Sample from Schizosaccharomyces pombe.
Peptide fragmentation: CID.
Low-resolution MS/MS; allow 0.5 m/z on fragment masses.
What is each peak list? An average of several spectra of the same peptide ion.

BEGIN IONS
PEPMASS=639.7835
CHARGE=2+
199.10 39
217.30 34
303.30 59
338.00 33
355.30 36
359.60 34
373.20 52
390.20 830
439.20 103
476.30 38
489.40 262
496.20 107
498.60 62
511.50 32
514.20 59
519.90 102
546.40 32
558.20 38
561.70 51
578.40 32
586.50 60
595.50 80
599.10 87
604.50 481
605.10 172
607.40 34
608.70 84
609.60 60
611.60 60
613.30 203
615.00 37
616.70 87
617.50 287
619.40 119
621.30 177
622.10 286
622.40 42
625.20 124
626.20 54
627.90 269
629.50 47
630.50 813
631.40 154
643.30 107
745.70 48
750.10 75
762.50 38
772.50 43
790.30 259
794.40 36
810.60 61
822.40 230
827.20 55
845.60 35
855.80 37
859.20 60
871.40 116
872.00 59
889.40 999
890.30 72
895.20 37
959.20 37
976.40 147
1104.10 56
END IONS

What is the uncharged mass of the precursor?
Applying (m/z − 1.00728) × 2 yields 1277.552 Da.

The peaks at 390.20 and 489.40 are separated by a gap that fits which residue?
Taking the difference yields 99.20, in agreement with valine (V), residue mass 99.07.

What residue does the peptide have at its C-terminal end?
Arginine, i.e. R.

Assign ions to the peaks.
889.40 [b8]; 390.20 [y3]; 630.50 [p-H2O^2]; 489.40 [y4]; 790.30 [b7]; 822.40 [y7]; 976.40 [b9]; 625.20 [b6-H2O]; 619.40 [y5-NH3]; 871.40 [b8-H2O]; 496.20 [b5-H2O]; 643.30 [b6]; 439.20 [b4-H2O]; 519.90 [y9^2]; 890.30 [b8 iso1]; 303.30 [y2]; 514.20 [b5]; 373.20 [y3-NH3]; 476.30 [y8^2]

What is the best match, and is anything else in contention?
Q[-17.0265]ESEGEFVSQR (prob. 99%)